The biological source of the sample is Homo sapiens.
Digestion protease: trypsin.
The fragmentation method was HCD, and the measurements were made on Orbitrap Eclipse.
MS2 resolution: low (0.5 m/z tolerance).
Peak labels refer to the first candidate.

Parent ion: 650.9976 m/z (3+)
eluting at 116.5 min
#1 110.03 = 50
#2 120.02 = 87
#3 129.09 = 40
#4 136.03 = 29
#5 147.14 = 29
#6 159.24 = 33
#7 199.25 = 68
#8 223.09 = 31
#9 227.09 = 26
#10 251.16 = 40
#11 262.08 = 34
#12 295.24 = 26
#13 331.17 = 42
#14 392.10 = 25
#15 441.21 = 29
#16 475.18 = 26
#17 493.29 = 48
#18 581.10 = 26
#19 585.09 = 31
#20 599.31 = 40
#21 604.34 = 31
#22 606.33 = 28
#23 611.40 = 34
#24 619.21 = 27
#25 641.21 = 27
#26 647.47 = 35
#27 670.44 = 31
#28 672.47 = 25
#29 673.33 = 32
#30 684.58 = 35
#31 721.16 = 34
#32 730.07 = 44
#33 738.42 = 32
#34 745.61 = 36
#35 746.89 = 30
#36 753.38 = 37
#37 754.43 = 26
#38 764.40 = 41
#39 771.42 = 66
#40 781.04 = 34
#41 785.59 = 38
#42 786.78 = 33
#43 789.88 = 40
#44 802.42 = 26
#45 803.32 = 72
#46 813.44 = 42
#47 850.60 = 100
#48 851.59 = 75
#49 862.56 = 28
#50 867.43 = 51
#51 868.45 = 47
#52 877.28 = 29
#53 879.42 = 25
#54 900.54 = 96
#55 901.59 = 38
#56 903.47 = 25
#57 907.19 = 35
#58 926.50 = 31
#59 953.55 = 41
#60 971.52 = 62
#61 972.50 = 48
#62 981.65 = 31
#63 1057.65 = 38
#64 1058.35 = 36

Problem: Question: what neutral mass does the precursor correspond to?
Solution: 1949.971 Da. Working: subtract the proton mass 1.00728 from the m/z, then multiply by 3.

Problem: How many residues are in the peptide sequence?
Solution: Its length is 17 residues.

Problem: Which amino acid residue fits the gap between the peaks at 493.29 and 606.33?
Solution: The residue matching the gap of 113.04 is leucine or isoleucine (L/I), residue mass 113.08.

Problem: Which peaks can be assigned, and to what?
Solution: y1 at 147.14; y3 at 331.17; y5 at 599.31; y6 at 670.44; y7 at 771.42; y8 at 900.54; y9 at 971.52; y12²⁺ at 673.33; y13²⁺ at 730.07; y14²⁺ at 803.32; y15²⁺ at 877.28; b4 at 493.29; b5 at 606.33; b6 at 753.38; b7 at 867.43; b11²⁺ at 641.21; b13²⁺ at 745.61; b4-H2O at 475.18; H immonium at 110.03; F immonium at 120.02; y8 M+1 at 901.59; y9 M+1 at 972.50

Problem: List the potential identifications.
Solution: TPFFIFNLAETAHMPSK (99%)

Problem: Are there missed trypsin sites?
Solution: Missed cleavages: none.

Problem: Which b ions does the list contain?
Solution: b4, b5, b6, b7, b11 and b13.

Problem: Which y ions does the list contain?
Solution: y1, y3, y5, y6, y7, y8, y9, y12, y13, y14 and y15.

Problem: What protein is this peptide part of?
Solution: Protein O-mannosyl-transferase TMEM260 (TMEM260, Q9NX78), residues 596 to 612.